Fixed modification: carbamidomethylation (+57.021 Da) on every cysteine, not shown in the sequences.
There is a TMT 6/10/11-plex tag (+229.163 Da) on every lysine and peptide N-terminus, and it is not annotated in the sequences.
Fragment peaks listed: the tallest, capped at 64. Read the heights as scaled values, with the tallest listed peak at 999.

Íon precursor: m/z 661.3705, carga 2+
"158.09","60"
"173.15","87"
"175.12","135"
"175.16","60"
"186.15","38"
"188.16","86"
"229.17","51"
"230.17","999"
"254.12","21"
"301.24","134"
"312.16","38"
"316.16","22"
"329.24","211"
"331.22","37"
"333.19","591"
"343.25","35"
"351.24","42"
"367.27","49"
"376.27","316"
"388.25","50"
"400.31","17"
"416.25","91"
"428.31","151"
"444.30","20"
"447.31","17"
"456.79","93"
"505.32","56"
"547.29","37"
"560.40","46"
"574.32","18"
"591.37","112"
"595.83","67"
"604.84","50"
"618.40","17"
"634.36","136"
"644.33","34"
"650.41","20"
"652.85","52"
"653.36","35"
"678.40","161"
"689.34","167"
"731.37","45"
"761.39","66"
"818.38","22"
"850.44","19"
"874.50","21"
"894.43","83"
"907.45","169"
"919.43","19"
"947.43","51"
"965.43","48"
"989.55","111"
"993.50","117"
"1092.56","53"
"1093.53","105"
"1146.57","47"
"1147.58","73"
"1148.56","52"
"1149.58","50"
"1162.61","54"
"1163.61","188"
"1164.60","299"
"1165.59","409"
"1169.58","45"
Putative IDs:
#1 VVYSPVDGTR: very strong
PTMs: only the fixed ones; Calculated monoisotopic mass: 1320.7241 Da; Matched intensity: 47%; Bonds covered: 7 of 9; Protein's organism: Homo sapiens; Precursor neutral mass: 1320.726 Da; Order not fixed by the main ion series: V6-D7, G8-T9
Fragment assignments:
"158.09","60" = y1-NH3
"173.15","87" = ?
"175.12","135" = y1
"175.16","60" = ?
"186.15","38" = ?
"188.16","86" = ?
"229.17","51" = ?
"230.17","999" = intact tag
"254.12","21" = ?
"301.24","134" = a1
"312.16","38" = internal PVD
"316.16","22" = y3-NH3
"329.24","211" = b1
"331.22","37" = ?
"333.19","591" = y3
"343.25","35" = ?
"351.24","42" = ?
"367.27","49" = ?
"376.27","316" = ?
"388.25","50" = ?
"400.31","17" = a2
"416.25","91" = ?
"428.31","151" = b2
"444.30","20" = ?
"447.31","17" = ?
"456.79","93" = ?
"505.32","56" = ?
"547.29","37" = y5
"560.40","46" = ?
"574.32","18" = ?
"591.37","112" = b3
"595.83","67" = ?
"604.84","50" = ?
"618.40","17" = ?
"634.36","136" = ?
"644.33","34" = y6
"650.41","20" = a4
"652.85","52" = precursor-NH3++
"653.36","35" = ?
"678.40","161" = b4
"689.34","167" = ?
"731.37","45" = y7
"761.39","66" = ?
"818.38","22" = ?
"850.44","19" = ?
"874.50","21" = ?
"894.43","83" = y8
"907.45","169" = ?
"919.43","19" = ?
"947.43","51" = ?
"965.43","48" = ?
"989.55","111" = b7
"993.50","117" = y9
"1092.56","53" = ?
"1093.53","105" = ?
"1146.57","47" = ?
"1147.58","73" = ?
"1148.56","52" = ?
"1149.58","50" = ?
"1162.61","54" = ?
"1163.61","188" = ?
"1164.60","299" = ?
"1165.59","409" = ?
"1169.58","45" = ?

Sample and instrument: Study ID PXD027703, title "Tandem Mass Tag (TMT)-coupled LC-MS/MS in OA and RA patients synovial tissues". Sample: Homo sapiens. Sample details: run type: fraction series; material: synovial tissue; mixed groups: rheumatoid arthritis pools and osteoarthritis pools; extract: high pH reversed-phase peptide fraction. Proteins were proteolysed with trypsin. Note that the data were acquired on Q Exactive with HCD fragmentation.